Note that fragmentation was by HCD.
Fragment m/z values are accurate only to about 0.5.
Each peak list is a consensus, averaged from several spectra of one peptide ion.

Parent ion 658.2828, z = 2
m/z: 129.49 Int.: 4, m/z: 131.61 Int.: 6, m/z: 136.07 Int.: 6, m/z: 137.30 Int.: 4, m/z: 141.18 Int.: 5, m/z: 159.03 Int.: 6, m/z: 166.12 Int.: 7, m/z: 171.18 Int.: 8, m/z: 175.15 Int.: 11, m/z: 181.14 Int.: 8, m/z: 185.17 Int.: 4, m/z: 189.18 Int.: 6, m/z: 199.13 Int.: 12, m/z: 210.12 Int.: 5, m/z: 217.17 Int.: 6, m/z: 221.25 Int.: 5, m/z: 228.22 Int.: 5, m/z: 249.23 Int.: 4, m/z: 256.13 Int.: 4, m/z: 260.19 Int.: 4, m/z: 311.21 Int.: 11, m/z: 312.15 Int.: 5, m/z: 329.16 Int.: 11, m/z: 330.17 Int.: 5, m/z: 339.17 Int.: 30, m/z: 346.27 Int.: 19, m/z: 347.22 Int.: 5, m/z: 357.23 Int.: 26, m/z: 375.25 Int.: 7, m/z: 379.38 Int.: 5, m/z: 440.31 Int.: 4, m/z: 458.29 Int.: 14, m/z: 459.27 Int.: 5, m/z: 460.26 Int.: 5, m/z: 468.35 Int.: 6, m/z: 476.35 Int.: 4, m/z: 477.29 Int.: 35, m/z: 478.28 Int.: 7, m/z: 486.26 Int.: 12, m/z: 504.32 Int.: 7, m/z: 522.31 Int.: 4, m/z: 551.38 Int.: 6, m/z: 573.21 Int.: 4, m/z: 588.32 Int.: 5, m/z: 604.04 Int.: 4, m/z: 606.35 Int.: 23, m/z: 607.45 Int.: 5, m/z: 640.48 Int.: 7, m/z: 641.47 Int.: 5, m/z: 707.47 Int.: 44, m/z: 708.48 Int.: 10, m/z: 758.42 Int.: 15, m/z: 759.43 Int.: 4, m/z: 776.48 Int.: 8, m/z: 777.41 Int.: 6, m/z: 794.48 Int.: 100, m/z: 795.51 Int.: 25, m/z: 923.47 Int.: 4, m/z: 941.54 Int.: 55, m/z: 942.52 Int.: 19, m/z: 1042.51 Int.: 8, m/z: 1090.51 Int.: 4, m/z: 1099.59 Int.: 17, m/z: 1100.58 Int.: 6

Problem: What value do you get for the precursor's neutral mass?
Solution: Using (m/z − 1.00728) × 2, the mass is 1314.551 Da.

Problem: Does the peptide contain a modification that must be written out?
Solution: No modification to report.

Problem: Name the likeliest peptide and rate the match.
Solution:
1. ESGTFSTEMGNR [0.99]

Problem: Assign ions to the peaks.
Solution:
  175.15 y_1
  189.18 a_2
  199.13 b_2-H2O
  217.17 b_2
  256.13 b_3-H2O
  329.16 y_3-NH3
  346.27 y_3
  357.23 b_4-H2O
  375.25 b_4
  477.29 y_4
  478.28 y_4 M+1
  504.32 b_5-H2O
  522.31 b_5
  588.32 y_5-H2O
  606.35 y_5
  607.45 y_5 M+1
  707.47 y_6
  708.48 y_6 M+1
  776.48 y_7-H2O
  794.48 y_7
  795.51 y_7 M+1
  923.47 y_8-H2O
  941.54 y_8
  942.52 y_8 M+1
  1042.51 y_9
  1099.59 y_10
  1100.58 y_10 M+1

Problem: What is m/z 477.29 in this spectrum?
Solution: That's y_4 at m/z 477.29, in other words the last 4 residues (MGNR), charge 1+.